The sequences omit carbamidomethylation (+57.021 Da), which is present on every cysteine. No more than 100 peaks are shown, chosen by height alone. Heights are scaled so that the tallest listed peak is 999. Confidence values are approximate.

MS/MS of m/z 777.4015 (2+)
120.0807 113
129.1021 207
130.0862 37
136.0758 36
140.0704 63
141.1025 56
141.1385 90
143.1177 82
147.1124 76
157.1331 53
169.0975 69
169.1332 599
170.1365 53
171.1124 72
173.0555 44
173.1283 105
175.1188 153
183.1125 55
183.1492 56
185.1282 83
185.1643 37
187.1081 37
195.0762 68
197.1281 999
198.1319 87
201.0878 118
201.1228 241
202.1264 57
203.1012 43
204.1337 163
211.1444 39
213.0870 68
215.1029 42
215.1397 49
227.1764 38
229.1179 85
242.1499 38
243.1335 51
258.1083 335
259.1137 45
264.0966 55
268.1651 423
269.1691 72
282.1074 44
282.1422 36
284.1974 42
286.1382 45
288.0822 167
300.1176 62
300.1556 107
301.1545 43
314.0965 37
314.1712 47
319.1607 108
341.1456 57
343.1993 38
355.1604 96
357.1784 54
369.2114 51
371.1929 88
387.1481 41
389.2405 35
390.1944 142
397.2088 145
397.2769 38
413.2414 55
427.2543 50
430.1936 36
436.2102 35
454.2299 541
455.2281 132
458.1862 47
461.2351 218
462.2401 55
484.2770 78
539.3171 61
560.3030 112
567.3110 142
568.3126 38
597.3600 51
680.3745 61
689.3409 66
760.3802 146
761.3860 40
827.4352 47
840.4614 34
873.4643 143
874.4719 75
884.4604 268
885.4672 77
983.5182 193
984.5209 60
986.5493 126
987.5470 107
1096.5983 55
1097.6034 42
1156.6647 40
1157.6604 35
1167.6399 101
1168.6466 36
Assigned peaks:
175.1188 y1 +R
680.3745 y6
827.4352 y7 +F
884.4604 y8 +G
983.5182 y9 +V
1096.5983 y10 +L
1167.6399 y11 +A
173.0555 b2 +GD
288.0822 b3 +D
387.1481 b4 +V
458.1862 b5 +A
430.1936 a5
120.0807 imm(F)
885.4672 y8 isotope
984.5209 y9 isotope
1097.6034 y10 isotope
1168.6466 y11 isotope
Best match: GDDVALVGFGTFTVR
Conf.: 90%
Mods: none | Formula: C70H108N18O22 | Theoretical neutral mass: 1552.7886 Da | Precursor mass error: -0.1 ppm | Neutral mass: 1552.788 Da | Residues whose order the peaks leave open: G1-D2, G10-V14

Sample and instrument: Species listed for the study: Candida albicans and Proteus mirabilis HI4320. Experimental condition: strain: HI4320; medium: KBM cell culture medium; treatment: none (unconditioned medium); time: 5 h. The enzyme used for digestion was trypsin. The peptides were measured on Q Exactive HF.